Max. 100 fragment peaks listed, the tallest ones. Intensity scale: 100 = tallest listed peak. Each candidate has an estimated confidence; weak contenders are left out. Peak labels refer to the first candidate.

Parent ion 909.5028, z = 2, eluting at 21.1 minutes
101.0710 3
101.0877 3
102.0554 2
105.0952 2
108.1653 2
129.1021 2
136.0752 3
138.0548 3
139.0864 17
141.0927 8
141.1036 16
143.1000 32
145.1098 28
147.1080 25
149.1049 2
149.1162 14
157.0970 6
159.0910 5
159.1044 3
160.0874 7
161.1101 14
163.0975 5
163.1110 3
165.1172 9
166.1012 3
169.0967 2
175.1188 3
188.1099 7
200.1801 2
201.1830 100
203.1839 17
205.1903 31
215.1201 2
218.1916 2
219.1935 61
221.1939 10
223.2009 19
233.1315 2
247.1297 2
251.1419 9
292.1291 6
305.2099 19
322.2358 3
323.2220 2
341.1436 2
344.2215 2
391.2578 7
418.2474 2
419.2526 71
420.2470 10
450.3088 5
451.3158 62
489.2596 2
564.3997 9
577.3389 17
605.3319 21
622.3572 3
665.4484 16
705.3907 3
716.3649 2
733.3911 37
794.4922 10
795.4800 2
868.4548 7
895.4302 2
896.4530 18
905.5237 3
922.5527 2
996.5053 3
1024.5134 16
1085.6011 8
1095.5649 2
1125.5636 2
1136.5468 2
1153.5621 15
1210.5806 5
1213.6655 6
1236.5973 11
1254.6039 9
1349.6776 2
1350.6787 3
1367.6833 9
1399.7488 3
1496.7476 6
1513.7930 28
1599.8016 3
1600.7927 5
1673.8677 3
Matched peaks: 451.3158: y1+ +K(+304.21); 564.3997: y2+ +I; 665.4484: y3+ +T; 794.4922: y4+ +E; 922.5527: y5+ +Q; 1085.6011: y6+ +Y; 1213.6655: y7+ +Q; 1399.7488: y8+ +W; 419.2526: b1+ +(+304.21)-N; 605.3319: b2+ +W; 733.3911: b3+ +Q; 896.4530: b4+ +Y; 1024.5134: b5+ +Q; 1153.5621: b6+ +E; 1254.6039: b7+ +T; 1367.6833: b8+ +I; 905.5237: y5-NH3+; 716.3649: b3-NH3+; 1236.5973: b7-H2O+; 1349.6776: b8-H2O+; 391.2578: a1+; 577.3389: a2+; 705.3907: a3+; 868.4548: a4+; 1125.5636: a6+; 101.0710: immonium Q; 102.0554: immonium E; 136.0752: immonium Y; 159.0910: immonium W; 305.2099: tag ion; 1350.6787: b8-H2O+ iso1
Candidate sequences:
1. (+304.21)-NWQYQETIK(+304.21): near certain
Mass error: -1.2 ppm | Explained intensity: 41% | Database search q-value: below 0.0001 | Organism: Acanthochromis polyacanthus | Stretches of unproven order: none

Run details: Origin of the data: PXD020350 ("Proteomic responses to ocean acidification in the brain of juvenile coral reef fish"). Source organism: Acanthochromis polyacanthus. Experimental condition: material: whole brain; time: juvenile, 5 weeks old; extract: protein, tryptic peptides, SCX fractionated; mixed channels: control and elevated CO2 (short-term, long-term, inter-generational) for sensitive and tolerant parental phenotypes. Protein cleavage by trypsin. The instrument used was Q Exactive HF.